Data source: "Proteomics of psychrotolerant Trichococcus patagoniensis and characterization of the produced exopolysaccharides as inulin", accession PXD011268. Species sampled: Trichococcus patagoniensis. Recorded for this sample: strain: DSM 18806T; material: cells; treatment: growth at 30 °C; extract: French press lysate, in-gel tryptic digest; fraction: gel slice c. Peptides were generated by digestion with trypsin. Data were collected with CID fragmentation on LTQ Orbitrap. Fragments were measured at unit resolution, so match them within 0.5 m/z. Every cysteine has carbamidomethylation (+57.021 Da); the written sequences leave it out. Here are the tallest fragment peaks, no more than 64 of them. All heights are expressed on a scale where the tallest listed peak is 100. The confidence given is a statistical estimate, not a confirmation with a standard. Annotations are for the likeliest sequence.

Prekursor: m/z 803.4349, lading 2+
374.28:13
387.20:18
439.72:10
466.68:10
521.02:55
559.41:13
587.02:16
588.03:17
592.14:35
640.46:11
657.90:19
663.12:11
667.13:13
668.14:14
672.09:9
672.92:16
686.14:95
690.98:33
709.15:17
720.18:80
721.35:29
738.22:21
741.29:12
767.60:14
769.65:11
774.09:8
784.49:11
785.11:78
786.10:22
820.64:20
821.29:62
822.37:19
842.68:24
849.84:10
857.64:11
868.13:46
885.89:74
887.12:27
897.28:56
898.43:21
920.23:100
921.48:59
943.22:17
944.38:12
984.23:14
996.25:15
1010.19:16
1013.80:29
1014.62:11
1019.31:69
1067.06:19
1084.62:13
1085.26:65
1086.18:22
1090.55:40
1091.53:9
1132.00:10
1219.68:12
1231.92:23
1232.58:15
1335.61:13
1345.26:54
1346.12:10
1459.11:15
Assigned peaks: y4 at 521.02 | b6 at 587.02 | y5 at 592.14 | y6 at 663.12 | b7-H2O or y13++ at 668.14 | b7 at 686.14 | y7 at 720.18 | y7 isotope at 721.35 | b8 at 785.11 | b8 isotope at 786.10 | y8 at 821.29 | y8 isotope at 822.37 | b9-H2O at 868.13 | y9 at 920.23 | b10 at 943.22 | b10 isotope at 944.38 | b11-H2O at 996.25 | y10 at 1019.31 | b12 at 1085.26 | b12 isotope at 1086.18 | y11 at 1090.55 | y11 isotope at 1091.53
Interpretation: TGLDEAVVTGAAFINK, 99%
Formula: C71H116N18O24
Calculated mass: 1604.8410 Da
Precursor error: +8.9 ppm
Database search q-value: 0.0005
Source protein: Acetyl-coenzyme A carboxylase carboxyl transferase subunit beta (accD, A0A2T5IKG7)
Location: 106-121
Precursor neutral mass: 1604.855 Da